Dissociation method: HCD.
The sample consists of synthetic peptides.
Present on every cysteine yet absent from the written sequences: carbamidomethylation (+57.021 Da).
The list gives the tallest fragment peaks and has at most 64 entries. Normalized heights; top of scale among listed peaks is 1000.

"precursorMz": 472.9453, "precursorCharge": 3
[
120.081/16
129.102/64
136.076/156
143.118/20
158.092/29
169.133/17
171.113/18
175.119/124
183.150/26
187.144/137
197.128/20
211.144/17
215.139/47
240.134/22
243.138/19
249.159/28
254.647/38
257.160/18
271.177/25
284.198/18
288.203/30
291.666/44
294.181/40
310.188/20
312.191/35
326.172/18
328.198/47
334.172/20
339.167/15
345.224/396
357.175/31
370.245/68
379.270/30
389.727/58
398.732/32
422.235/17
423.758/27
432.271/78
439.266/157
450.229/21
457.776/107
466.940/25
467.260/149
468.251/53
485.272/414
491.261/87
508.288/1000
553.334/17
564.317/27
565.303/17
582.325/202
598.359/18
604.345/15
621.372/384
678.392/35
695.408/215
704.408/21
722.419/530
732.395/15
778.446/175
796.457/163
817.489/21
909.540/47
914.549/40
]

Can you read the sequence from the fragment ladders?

The precursor is at m/z 472.9453, its charge is 3+, and its neutral mass is 1415.814 Da.

For the y series, read from the C-terminus and start from water plus a proton (19.018):
y1 175.119: +156.101 = R
y2 288.203: +113.084 = L/I
y3 345.224: +57.021 = G
y4 508.288: +163.064 = Y
y5 621.372: +113.084 = L/I
y6 722.419: +101.047 = T
From the final y ion to the full peptide (MH+): 694.40 = an unread stretch

For the b series, read from the N-terminus and start from a proton (1.007):
b2 257.160: +256.153 = tentatively K + Q, order unknown
b3 370.245: +113.085 = L/I
b4 485.272: +115.027 = D
b5 582.325: +97.053 = P
b6 695.408: +113.083 = L/I
b7 796.457: +101.049 = T
b8 909.540: +113.083 = L/I

These steps get as far as [256.153]LDPLTLYGLR, leaving the gaps open. L is written for L/I.

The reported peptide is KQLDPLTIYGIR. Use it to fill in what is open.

256.153 = KQ (calculated 256.154)
Total: 1415.814 Da calculated, 1415.814 Da from the precursor.

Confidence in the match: 99%
Peak annotations: b2-H2O++ (120.081) | immonium Y (136.076) | GI-CO internal (143.118) | y1-NH3+ (158.092) | GI internal (171.113) | y1+ (175.119) | PL-CO internal (183.150) | LT-CO internal (187.144) | LT-H2O internal (197.128) | PL internal (211.144) | LT internal (215.139) | b2-NH3+ (240.134) | b4++ (243.138) | y4++ (254.647) | b2+ (257.160) | y2-NH3+ (271.177) | y2+ (288.203) | b5++ (291.666) | PLT-H2O internal (294.181) | PLT internal (312.191) | LDP internal (326.172) | y3-NH3+ (328.198) | y3+ (345.224) | QLD internal (357.175) | b3+ (370.245) | b7-H2O++ (389.727) | b7++ (398.732) | y8-H2O++ (457.776) | prec-H2O+++ (466.940) | b4+ (485.272) | y4-NH3+ (491.261) | y4+ (508.288) | b5-H2O+ (564.317) | b5-NH3+ (565.303) | b5+ (582.325) | y5-NH3+ (604.345) | y5+ (621.372) | b6+ (695.408) | y6-H2O+ (704.408) | y6+ (722.419) | b7-H2O+ (778.446) | b7+ (796.457) | y7-H2O+ (817.489) | b8+ (909.540) | y8-H2O+ (914.549)